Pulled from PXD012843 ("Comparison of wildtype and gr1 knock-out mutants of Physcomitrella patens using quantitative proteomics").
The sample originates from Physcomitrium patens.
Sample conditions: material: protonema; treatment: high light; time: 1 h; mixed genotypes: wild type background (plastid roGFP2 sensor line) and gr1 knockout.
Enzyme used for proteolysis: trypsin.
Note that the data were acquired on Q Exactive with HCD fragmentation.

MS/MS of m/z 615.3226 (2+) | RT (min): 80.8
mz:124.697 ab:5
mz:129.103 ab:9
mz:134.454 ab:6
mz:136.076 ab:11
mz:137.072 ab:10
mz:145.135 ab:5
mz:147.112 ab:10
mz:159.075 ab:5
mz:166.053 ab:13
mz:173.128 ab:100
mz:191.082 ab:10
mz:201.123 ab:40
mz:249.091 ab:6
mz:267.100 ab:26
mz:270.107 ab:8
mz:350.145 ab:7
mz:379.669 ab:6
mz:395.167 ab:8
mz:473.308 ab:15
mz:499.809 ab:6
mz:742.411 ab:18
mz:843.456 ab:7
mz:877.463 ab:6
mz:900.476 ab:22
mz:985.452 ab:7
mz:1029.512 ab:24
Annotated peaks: y1 +K = 147.112, y5 = 473.308, y8 +GPD = 742.411, y9 +T = 843.456, y10 +G = 900.476, y11 +E = 1029.512, b2 +SI = 201.123, y1-H2O = 129.103, a2 = 173.128, int(GT) = 159.075, int(GPD) = 270.107
Interpretation: SIEGTGPDGGIVK (prob. 0.99)
Mods: none
Chemical formula: C52H88N14O20
Mass error: +0.6 ppm
Explained intensity: 66%
Bond coverage: 6 of 12
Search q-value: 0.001
Source protein: Acetyltransferase component of pyruvate dehydrogenase complex (LOC112286355, A0A2K1K3I3)
Residues: 260-272
Protein's organism: Physcomitrium patens
Order not fixed by the main ion series: S1-I2, G6-D8, G9-V12